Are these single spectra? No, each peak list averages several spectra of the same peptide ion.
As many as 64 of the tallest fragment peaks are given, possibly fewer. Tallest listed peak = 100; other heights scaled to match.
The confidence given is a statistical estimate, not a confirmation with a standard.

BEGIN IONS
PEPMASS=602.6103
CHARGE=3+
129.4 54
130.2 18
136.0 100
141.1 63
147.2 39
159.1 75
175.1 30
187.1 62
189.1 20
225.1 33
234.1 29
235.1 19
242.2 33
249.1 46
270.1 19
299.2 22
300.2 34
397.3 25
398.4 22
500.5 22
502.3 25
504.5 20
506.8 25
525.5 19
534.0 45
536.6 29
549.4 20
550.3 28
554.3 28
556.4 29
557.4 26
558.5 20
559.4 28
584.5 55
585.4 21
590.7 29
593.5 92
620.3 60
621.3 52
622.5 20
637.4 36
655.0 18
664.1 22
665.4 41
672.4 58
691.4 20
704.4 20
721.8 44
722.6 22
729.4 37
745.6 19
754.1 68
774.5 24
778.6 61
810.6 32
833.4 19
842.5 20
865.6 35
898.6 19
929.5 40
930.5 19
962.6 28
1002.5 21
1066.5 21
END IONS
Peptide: GELYYNHSLGM(+15.99)QYSK
Conf.: 99%
Modifications: oxidation on M11
Chemical formula: C80H116N20O26S
Bonds covered: 11 of 14
Peaks accounted for: 147.2 y1 | 234.1 y2 | 397.3 y3 | 672.4 y5 | 729.4 y6 | 842.5 y7 | 929.5 y8 | 1066.5 y9 | 534.0 y9++ | 590.7 y10++ | 754.1 y12++ | 810.6 y13++ | 187.1 b2 | 300.2 b3 | 159.1 a2 | 136.0 Imm-Y | 930.5 y8 M+1

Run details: The sample comes from Zea mays. The technique used to fragment the peptides was HCD. Low-resolution MS/MS; allow 0.5 m/z on fragment masses.